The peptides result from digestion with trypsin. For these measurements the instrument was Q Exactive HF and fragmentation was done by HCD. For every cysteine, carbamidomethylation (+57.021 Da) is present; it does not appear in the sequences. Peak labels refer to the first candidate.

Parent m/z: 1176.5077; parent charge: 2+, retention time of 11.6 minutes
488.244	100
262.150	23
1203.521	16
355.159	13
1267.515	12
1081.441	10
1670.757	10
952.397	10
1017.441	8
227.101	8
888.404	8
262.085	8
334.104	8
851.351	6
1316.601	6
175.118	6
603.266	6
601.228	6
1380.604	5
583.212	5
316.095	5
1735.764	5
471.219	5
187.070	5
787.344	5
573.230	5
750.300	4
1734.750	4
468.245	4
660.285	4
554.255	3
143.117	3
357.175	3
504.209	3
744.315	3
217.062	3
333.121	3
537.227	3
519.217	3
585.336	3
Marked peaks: 175.12: y1, 262.15: y2, 488.24: y4, 603.27: y5, 750.30: y6, 851.35: y7, 952.40: y8, 1081.44: y9, 1267.52: y10, 1380.60: y11, 1734.75: y14, 357.18: b4, 504.21: b5, 471.22: y4-NH3, 888.40: y8-CH4SO, 1017.44: y9-CH4SO, 1203.52: y10-CH4SO, 1316.60: y11-CH4SO, 1670.76: y14-CH4SO, 554.26: b6-CH4SO, 601.23: b6-NH3, 143.12: a2, 187.07: internal GE, 227.10: internal PE, 262.09: internal M[Oxidation]N, 316.10: internal GEM[Oxidation]-H2O, 334.10: internal GEM[Oxidation], 355.16: internal PEQ, 468.25: internal PEQL, 1735.76: y14 isotope
Likeliest peptide: GLGEM[Oxidation]NPEQLWETTM[Oxidation]DPESR
Probability correct: 0.99
Formula: C97H150N26O38S2
Calculated mass: 2351.0046 Da
Intensity explained: 90%
Precursor neutral mass: 2351.001 Da